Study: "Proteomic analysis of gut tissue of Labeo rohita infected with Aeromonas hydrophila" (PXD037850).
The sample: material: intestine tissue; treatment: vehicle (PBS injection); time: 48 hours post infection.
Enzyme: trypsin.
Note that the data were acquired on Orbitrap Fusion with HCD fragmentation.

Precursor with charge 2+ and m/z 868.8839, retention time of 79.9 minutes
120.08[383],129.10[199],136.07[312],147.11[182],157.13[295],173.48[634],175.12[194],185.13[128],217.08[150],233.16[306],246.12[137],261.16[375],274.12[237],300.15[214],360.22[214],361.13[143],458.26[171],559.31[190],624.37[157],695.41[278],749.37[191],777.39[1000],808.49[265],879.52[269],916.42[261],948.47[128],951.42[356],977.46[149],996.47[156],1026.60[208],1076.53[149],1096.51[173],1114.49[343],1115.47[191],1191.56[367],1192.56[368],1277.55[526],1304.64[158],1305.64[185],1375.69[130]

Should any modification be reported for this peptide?
Yes, it carries deamidation on N9.

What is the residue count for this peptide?
15 residues long.

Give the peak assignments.
175.12 y1; 749.37 y6; 951.42 y8; 1114.49 y9; 1277.55 y10; 217.08 b2; 361.13 b4; 136.07 Imm-Y

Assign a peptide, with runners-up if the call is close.
* TDSGVYYSN[Deamidated]GMSWIR, probability 95%

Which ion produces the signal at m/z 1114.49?
It is y9 at m/z 1114.49: the last 9 residues (YSNGMSWIR), charge 1+.

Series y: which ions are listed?
y1, y6, y8, y9 and y10.

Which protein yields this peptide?
Fibronectin (ROHU_018088, A0A498NCX8), residues 295 to 309; it is shared, with other genes numbering 1.